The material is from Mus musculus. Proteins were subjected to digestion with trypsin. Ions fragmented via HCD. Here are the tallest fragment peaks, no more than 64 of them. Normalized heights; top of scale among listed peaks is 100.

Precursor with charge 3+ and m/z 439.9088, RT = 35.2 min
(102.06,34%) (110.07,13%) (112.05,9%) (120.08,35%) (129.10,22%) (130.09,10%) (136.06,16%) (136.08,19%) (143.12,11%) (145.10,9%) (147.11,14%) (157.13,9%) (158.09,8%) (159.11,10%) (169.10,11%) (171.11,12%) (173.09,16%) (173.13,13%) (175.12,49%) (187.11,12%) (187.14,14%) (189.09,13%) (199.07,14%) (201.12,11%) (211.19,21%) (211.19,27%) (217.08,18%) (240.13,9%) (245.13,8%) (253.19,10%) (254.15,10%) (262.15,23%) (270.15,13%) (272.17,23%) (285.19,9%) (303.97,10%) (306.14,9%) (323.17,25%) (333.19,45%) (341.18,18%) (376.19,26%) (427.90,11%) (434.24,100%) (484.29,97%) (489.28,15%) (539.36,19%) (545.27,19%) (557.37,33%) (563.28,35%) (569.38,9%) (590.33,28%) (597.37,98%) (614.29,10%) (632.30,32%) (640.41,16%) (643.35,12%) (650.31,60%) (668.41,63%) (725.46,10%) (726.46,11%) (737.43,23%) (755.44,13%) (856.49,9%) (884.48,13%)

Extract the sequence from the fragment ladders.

The precursor ion at m/z 439.9088 carries charge 3+, so its neutral mass is 1316.705 Da.

Starting from water plus a proton (19.018), the y series reads from the C-terminus:
y1 175.12: +156.10 = R
y2 262.15: +87.03 = S
y3 333.19: +71.04 = A
y4 434.24: +101.05 = T
y5 563.28: +129.04 = E
y6 650.31: +87.03 = S
From the last y ion up to MH+: 667.40 = a gap (residues unknown)

b series read N-terminus first; origin at a proton (1.007):
b? 484.29: +483.28 = a gap (residues unknown)
b? 597.37: +113.08 = L/I
b? 668.41: +71.04 = A
b? 755.44: +87.03 = S
b? 884.48: +129.04 = E

What the steps support is (483.28 Da)LASETASR; they leave the rest open. Mass does not tell L from I, so L stands for either.

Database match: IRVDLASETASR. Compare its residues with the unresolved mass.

IRVD accounts for the 483.28 gap (calc. 483.281).
Its calculated mass is 1316.705 Da, and the precursor gives 1316.705.

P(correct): 99%
Assignments: 175.12 [y1+ +R] | 262.15 [y2+ +S] | 333.19 [y3+ +A] | 434.24 [y4+ +T] | 563.28 [y5+ +E] | 650.31 [y6+ +S] | 484.29 [b4+] | 597.37 [b5+ +L] | 668.41 [b6+ +A] | 755.44 [b7+ +S] | 884.48 [b8+ +E] | 158.09 [y1-NH3+] | 245.13 [y2-NH3+] | 545.27 [y5-H2O+] | 632.30 [y6-H2O+] | 737.43 [b7-H2O+] | 569.38 [a5+] | 640.41 [a6+] | 856.49 [a8+] | 145.10 [int. TA-CO] | 173.09 [int. TA] | 189.09 [int. SE-CO] | 199.07 [int. SE-H2O] | 217.08 [int. SE] | 102.06 [E immonium]